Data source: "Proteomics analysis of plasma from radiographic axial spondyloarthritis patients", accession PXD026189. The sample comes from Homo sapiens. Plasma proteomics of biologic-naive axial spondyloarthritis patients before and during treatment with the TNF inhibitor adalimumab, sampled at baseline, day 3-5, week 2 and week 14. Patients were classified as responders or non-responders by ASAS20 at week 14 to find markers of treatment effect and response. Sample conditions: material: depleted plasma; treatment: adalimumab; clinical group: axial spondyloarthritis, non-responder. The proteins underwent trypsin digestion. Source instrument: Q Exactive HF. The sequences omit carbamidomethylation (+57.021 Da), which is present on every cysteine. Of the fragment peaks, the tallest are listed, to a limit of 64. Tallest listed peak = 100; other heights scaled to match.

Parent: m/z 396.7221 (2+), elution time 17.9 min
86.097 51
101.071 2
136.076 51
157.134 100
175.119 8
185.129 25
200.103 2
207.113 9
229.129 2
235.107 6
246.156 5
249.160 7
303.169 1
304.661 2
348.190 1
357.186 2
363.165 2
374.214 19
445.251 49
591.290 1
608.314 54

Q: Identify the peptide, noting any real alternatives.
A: ALYAQAR
Match confidence: 0.99

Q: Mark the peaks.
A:
m/z 86.097: imm L/I
m/z 101.071: imm Q
m/z 136.076: imm Y
m/z 157.134: a2
m/z 175.119: y1
m/z 185.129: b2
m/z 200.103: internal AQ
m/z 207.113: internal YA-CO
m/z 229.129: y2-NH3
m/z 235.107: internal YA
m/z 246.156: y2
m/z 304.661: y5 2+
m/z 348.190: b3
m/z 357.186: y3-NH3
m/z 363.165: internal YAQ
m/z 374.214: y3
m/z 445.251: y4
m/z 591.290: y5-NH3
m/z 608.314: y5

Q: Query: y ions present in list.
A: y1, y2, y3, y4 and y5.

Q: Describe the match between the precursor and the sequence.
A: The computed m/z is 396.7218; the error is therefore +0.8 ppm.

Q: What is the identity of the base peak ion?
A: The peak at m/z 157.134 is assigned to a2, which represents the first 2 residues (AL), charge 1+, minus CO.